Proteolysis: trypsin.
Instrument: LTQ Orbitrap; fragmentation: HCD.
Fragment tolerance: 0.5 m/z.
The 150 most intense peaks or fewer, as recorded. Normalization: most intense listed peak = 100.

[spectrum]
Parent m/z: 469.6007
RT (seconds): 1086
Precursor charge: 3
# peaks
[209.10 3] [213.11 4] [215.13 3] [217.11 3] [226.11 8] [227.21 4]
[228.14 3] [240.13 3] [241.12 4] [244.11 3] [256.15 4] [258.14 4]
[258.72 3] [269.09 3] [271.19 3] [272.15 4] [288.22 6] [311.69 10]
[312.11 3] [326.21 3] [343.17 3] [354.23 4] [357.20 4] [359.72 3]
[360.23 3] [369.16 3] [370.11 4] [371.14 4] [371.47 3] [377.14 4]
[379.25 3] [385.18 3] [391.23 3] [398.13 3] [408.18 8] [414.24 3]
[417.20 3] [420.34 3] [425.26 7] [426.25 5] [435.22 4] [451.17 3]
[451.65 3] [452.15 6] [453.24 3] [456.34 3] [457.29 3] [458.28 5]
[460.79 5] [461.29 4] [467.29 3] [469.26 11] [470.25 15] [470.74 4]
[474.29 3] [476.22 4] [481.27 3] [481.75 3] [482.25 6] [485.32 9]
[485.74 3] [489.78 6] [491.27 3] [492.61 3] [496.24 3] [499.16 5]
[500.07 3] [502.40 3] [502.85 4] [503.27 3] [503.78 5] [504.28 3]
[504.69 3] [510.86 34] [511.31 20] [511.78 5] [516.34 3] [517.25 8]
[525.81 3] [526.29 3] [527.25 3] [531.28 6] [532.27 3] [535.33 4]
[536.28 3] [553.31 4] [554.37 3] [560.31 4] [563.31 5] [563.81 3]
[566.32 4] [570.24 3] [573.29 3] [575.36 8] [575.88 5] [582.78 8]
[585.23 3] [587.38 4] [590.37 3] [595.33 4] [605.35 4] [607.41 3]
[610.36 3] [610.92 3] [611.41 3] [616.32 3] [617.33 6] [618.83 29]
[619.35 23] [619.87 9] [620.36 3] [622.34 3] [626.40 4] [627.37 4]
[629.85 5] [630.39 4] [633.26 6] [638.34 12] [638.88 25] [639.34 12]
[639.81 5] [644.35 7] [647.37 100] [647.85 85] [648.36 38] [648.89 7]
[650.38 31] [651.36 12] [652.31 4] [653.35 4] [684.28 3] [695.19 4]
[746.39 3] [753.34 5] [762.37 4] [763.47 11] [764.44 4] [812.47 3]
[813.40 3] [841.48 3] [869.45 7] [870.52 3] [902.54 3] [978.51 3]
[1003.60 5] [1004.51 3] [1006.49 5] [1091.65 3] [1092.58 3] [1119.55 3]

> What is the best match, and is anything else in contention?
  LGSETRLPQHIR [almost certain, 99%]

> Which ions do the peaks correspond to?
288.22 -> y(2), 425.26 -> y(3), 553.31 -> y(4), 650.38 -> y(5), 763.47 -> y(6), 510.86 -> y(8)++, 575.36 -> y(9)++, 618.83 -> y(10)++, 647.37 -> y(11)++, 258.14 -> b(3), 644.35 -> b(6), 1119.55 -> b(10), 408.18 -> y(3)-NH3, 638.34 -> y(11)-H2O++, 651.36 -> y(5) isotope, 764.44 -> y(6) isotope

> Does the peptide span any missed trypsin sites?
n = 1; after R6.

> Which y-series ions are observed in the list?
y2, y3, y4, y5, y6, y8, y9, y10 and y11.

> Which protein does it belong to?
Ubiquitin carboxyl-terminal hydrolase 36 (USP36, Q9P275), residues 823 to 834.

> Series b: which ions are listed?
b3, b6 and b10.